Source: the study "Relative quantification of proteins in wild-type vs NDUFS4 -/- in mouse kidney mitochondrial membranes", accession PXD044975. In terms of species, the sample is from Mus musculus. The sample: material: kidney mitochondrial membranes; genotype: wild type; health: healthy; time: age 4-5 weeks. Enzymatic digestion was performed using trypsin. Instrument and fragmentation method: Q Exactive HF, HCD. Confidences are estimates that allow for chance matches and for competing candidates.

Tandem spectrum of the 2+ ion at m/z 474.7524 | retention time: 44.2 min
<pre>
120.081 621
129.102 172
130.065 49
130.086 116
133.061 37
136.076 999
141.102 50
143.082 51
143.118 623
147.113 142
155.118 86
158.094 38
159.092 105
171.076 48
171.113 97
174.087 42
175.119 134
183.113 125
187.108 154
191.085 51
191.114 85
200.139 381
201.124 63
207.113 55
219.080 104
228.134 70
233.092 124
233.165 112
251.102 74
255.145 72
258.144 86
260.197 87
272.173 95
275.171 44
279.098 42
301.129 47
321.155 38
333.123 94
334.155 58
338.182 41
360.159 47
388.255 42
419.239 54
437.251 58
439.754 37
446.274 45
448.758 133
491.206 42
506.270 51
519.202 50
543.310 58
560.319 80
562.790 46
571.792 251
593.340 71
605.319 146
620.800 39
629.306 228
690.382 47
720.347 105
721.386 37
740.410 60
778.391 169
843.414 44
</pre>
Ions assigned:
- 147.113: y1+ +K
- 260.197: y2+ +L
- 446.274: y3+ +W
- 560.319: y4+ +N
- 778.391: y6+ +SM
- 171.113: b2+ +GL
- 258.144: b3+ +S
- 129.102: y1-H2O+
- 130.086: y1-NH3+
- 143.118: a2+
- 333.123: int. SMN
- 519.202: int. SMNW
- 159.092: immonium W
Top hit: GLSMNWLK
Certainty: confident
Could also be: nothing close
Modified residues: none; Chemical formula: C43H69N11O11S; Precursor mass error: +0.4 ppm; Intensity explained: 25%; Protein: Mitochondrial coenzyme A transporter SLC25A42 (Slc25a42, Q8R0Y8); Measured neutral mass: 947.490 Da; Residues whose order the peaks leave open: G1-L2